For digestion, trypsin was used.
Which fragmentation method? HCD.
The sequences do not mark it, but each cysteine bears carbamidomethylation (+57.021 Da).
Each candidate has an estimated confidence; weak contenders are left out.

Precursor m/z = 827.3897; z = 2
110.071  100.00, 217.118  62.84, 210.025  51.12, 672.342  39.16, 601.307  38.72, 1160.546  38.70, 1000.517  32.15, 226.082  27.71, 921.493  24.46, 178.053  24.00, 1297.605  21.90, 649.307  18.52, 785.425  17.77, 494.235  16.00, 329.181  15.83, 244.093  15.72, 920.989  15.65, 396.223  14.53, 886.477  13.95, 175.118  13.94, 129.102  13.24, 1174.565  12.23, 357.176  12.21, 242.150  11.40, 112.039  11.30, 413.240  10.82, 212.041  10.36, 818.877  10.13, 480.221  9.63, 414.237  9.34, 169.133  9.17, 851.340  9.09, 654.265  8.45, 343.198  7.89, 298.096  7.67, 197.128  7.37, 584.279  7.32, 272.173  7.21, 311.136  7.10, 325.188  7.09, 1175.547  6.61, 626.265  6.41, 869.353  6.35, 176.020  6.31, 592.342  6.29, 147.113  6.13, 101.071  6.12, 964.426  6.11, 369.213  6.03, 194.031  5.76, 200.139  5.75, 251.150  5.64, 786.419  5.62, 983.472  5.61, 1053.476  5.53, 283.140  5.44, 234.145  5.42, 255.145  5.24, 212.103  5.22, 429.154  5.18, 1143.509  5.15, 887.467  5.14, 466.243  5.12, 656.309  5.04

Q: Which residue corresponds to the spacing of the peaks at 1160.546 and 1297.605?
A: For a gap of 137.059, the match is histidine (H), with residue mass 137.059.

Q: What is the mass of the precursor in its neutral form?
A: By the relation M = (m/z − 1.00728) × 2, M is 1652.765 Da.

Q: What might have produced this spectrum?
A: (+42.01)-SNIHCNTIAPNAGSR (secure, 99%)

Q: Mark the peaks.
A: 110.07 = immonium H; 175.12 = y1; 212.10 = internal PN; 226.08 = b2-H2O; 244.09 = b2; 251.15 = internal IH; 283.14 = internal APN; 298.10 = internal HC; 329.18 = a3; 357.18 = b3; 396.22 = internal IAPN; 466.24 = a4; 494.24 = b4; 584.28 = y6-NH3; 601.31 = y6; 649.31 = y12++; 654.27 = b5; 672.34 = y7; 785.43 = y8; 818.88 = precursor-NH3++; 851.34 = b7-H2O; 869.35 = b7; 886.48 = y9; 964.43 = b8-H2O; 1000.52 = y10; 1053.48 = b9; 1143.51 = y11-NH3; 1160.55 = y11; 1297.61 = y12